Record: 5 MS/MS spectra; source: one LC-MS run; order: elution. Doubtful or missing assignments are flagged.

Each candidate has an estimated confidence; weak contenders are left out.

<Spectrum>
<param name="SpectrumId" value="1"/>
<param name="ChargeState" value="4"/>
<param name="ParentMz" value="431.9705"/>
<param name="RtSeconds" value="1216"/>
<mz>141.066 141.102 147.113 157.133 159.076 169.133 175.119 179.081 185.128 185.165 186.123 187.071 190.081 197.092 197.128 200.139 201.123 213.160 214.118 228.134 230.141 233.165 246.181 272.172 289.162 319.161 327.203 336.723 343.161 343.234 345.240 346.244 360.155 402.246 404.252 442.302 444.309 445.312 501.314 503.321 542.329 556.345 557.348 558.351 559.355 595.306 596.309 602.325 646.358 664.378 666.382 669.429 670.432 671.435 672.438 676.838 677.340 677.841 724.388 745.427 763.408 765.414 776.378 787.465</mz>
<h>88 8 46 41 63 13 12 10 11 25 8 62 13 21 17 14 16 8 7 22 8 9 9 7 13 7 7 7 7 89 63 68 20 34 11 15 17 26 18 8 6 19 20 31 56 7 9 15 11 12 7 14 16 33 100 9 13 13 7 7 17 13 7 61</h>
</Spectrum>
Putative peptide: ALGEYGDKLEAGEKDK as its M+2 isotope, probability 55%
Precursor neutral mass: 1723.853 Da (M+2 peak)
Ion assignments: y1 (147.113), a2 (157.133), b2 (185.128), y11++ (595.306), y12++ (676.838), y12++ isotope (677.340), y12++ 2nd isotope (677.841), y7 (776.378)

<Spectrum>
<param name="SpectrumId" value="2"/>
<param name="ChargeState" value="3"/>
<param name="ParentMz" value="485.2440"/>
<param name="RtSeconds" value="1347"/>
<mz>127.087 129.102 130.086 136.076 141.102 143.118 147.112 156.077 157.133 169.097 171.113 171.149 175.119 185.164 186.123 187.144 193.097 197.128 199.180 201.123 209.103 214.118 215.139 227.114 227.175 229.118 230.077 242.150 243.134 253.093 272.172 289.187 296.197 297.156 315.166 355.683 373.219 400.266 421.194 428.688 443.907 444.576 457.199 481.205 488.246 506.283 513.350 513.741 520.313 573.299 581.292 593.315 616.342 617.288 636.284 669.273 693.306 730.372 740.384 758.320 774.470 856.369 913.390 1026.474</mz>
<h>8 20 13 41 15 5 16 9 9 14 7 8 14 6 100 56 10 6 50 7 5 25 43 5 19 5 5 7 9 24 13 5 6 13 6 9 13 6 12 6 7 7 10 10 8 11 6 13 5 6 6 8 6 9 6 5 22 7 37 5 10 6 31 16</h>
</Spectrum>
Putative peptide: NVTIIGYGSQGHAH, probability 99%
PTMs: none; Explained intensity: 36%; Precursor neutral mass: 1452.710 Da; Termini: one end was not made by the enzyme
Ion assignments: imm. Y (136.076), y1 (156.077), a2 (186.123), y2-H2O (209.103), b2 (214.118), y2 (227.114), b3-H2O (297.156), b3 (315.166), y4 (421.194), y8++ (428.688), y9++ (457.199), y10++ (513.741), y6 (636.284), y7 (693.306), y8 (856.369), y9 (913.390), y10 (1026.474)

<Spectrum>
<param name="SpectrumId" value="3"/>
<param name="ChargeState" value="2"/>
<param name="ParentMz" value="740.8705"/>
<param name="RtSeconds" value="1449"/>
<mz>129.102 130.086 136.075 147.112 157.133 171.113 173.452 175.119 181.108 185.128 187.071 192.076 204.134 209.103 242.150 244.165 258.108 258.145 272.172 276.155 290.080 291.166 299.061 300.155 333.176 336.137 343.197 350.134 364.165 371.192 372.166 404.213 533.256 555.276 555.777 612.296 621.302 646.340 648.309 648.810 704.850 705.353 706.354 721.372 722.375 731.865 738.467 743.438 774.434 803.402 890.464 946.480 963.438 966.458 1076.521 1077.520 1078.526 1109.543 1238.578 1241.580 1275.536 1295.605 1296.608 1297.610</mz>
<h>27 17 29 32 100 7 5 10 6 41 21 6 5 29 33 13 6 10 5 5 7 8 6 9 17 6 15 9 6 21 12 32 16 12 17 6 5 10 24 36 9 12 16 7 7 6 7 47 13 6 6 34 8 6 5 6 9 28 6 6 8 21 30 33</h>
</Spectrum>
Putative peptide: ALGEYGDKLEAGEK as its M+1 isotope, probability 99%
PTMs: none; Explained intensity: 73%; Precursor neutral mass: 1479.726 Da (M+1 peak)
Ion assignments: y1-H2O (129.102), y1-NH3 (130.086), imm. Y (136.075), y1 (147.112), a2 (157.133), int(LG) (171.113), b2 (185.128), int(GE) (187.071), b3 (242.150), int(EAG) (258.108), y2-H2O (258.145), y2 (276.155), int(LGE) (300.155), y3 (333.176), a4 (343.197), int(GEY) (350.134), b4 (371.192), y4 (404.213), y5 (533.256), y10++ (555.276), y10++ isotope (555.777), y6 (646.340), y12++ (648.309), y12++ isotope (648.810), y13++ (704.850), y13++ isotope (705.353), y7 (774.434), y9 (946.480), b10 (1076.521), b10 isotope (1077.520), y10 (1109.543), y11 (1238.578), y12 (1295.605), y12 isotope (1296.608), y12 2nd isotope (1297.610)

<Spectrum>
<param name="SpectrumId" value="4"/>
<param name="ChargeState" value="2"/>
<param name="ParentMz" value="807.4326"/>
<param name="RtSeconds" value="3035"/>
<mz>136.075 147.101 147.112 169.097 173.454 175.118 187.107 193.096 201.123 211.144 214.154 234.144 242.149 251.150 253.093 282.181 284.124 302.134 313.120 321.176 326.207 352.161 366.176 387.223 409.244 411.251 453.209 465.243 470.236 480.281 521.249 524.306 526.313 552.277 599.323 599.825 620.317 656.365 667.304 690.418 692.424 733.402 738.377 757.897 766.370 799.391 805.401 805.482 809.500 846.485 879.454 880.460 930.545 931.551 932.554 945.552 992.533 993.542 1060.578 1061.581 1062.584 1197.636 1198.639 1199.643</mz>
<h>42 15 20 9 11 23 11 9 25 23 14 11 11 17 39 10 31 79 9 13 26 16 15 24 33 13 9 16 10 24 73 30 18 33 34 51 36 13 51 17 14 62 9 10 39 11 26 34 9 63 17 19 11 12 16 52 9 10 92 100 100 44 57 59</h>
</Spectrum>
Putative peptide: VSDIHDVILVGGMTR as its M+2 isotope, probability 99%
PTMs: none; Explained intensity: 69%; Precursor neutral mass: 1612.851 Da (M+2 peak)
Ion assignments: b2-H2O (169.097), y1 (175.118), b2 (187.107), int(IH) (251.150), int(HD) (253.093), b3-H2O (284.124), b3 (302.134), int(HDV) (352.161), int(DIH) (366.176), int(SDIH) (453.209), int(IHDV) (465.243), y5 (521.249), b5 (552.277), y11++ (599.323), y11++ isotope (599.825), y6 (620.317), b6 (667.304), y7 (733.402), a7 (738.377), b7 (766.370), y8 (846.485), b8 (879.454), b8 isotope (880.460), y9 (945.552), b9 (992.533), b9 isotope (993.542), y10 (1060.578), y10 isotope (1061.581), y10 2nd isotope (1062.584), y11 (1197.636), y11 isotope (1198.639), y11 2nd isotope (1199.643)

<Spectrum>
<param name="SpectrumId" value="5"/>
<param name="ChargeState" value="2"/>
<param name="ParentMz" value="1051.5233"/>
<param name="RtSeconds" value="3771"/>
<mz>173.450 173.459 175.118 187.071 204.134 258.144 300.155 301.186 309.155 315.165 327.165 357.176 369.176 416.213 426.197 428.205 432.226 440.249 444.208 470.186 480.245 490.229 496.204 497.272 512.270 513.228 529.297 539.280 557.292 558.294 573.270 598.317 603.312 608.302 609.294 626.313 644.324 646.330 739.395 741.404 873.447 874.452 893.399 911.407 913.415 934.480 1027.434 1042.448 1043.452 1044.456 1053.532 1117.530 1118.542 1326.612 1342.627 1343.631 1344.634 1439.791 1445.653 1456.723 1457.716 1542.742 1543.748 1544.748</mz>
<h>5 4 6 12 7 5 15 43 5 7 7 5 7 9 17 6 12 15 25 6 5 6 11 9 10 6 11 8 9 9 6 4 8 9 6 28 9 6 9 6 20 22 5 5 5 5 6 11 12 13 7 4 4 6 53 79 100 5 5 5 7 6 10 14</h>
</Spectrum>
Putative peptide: SGLGELSIPENEPGSSIMPGK as its M+3 isotope, probability 99%
PTMs: none; Explained intensity: 68%; Precursor neutral mass: 2101.032 Da (M+3 peak)
Ion assignments: y2 (204.134), b3 (258.144), int(LGE) (300.155), y3 (301.186), b4 (315.165), int(GLGE) (357.176), a5 (416.213), b5-H2O (426.197), y4 (432.226), b5 (444.208), int(PENE) (470.186), a6 (529.297), b6-H2O (539.280), b6 (557.292), b6 isotope (558.294), int(PGSSIM) (573.270), b7-H2O (626.313), b7 (644.324), b8-H2O (739.395), y9 (873.447), y9 isotope (874.452), y13 (1342.627), y13 isotope (1343.631), y13 2nd isotope (1344.634), y15 (1542.742), y15 isotope (1543.748), y15 2nd isotope (1544.748)

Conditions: Peptides were generated by digestion with trypsin. Instrument: Orbitrap Fusion, HCD.